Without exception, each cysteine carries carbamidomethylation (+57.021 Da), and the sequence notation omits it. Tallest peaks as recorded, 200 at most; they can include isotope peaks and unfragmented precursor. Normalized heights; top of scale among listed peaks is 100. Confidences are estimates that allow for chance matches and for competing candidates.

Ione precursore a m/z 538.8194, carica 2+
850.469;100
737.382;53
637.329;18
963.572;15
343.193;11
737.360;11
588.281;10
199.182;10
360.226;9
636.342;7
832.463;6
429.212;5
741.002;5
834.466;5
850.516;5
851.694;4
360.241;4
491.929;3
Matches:
* LLLTFENVK: very high, 99%
Monoisotopic mass: 1075.6277 Da
Precursor mass error: -3.2 ppm
Bonds covered: 4 of 8
Source protein: Transcription-repair-coupling factor (mfd, A0A1J7CSH5)
Residues: 1099-1107
Taxon: Flavobacterium johnsoniae
Residues the ladder does not order: F5-E6, N7-K9
Matched peaks: 360.23 [y3], 636.34 [y5], 737.38 [y6], 850.47 [y7], 343.19 [y3-NH3], 832.46 [y7-H2O], 199.18 [a2]

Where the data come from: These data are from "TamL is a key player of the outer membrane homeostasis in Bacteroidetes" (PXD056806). Material from Flavobacterium johnsoniae was analysed. Outer membrane or OMV proteins digested by FASP with trypsin; nanoLC (C18 Aurora 25 cm, 60 min gradient) on timsTOF Pro with DDA-PASEF. The sample: medium: CYE medium. The protease used was trypsin. Mass spectrometer used: timsTOF Pro.